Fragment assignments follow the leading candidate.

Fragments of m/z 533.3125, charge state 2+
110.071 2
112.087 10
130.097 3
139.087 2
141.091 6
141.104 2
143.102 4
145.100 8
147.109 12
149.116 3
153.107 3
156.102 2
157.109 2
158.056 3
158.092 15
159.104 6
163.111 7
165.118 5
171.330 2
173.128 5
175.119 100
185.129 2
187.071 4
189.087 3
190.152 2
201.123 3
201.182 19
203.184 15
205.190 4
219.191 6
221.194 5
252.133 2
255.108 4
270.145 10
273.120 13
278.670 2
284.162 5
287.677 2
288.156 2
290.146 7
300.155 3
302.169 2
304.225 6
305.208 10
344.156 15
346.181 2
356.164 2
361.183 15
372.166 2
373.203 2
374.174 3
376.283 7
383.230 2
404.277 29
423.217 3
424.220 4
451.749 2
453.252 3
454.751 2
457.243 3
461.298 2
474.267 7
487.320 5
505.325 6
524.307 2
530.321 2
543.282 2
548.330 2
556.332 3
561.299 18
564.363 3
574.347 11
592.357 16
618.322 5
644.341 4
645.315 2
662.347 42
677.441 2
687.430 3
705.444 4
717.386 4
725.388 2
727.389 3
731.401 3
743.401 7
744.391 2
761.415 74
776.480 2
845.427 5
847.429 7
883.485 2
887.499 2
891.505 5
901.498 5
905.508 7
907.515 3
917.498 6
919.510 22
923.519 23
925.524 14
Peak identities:
175.119 y1 +R
290.146 y2 +D
361.183 y3 +A
474.267 y4 +I
561.299 y5 +S
662.347 y6 +T
404.277 b1 +(itraq8)-V
505.325 b2 +T
592.357 b3 +S
705.444 b4 +I
776.480 b5 +A
891.505 b6 +D
157.109 y1-H2O
158.092 y1-NH3
273.120 y2-NH3
344.156 y3-NH3
457.243 y4-NH3
543.282 y5-H2O
644.341 y6-H2O
645.315 y6-NH3
487.320 b2-H2O
574.347 b3-H2O
687.430 b4-H2O
376.283 a1
564.363 a3
524.307 parent-H2O++
173.128 internal SI-CO
185.129 internal IA
187.071 internal AD
189.087 internal TS
201.123 internal SI
284.162 internal TSI-H2O
300.155 internal IAD
302.169 internal TSI
112.087 immonium R-NH3
ID: (itraq8)-VTSIADR, probability 99%
Elemental formula: C38[13C]7H80N13[15N]O15
Calculated mass: 1064.6133 Da
Share of listed intensity explained: 49%
Bonds covered: 6 of 6
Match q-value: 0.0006
Neutral mass: 1064.610 Da
Residues the ladder does not order: none

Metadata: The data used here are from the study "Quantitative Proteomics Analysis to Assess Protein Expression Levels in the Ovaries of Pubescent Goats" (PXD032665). This sample is of Capra hircus origin. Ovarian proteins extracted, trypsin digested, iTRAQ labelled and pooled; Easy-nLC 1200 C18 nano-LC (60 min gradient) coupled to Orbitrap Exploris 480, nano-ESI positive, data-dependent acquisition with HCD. Sample details: strain: Anhui white goat; material: ovary; itraq mix: prepubertal and pubertal ovaries. Cleaved with trypsin.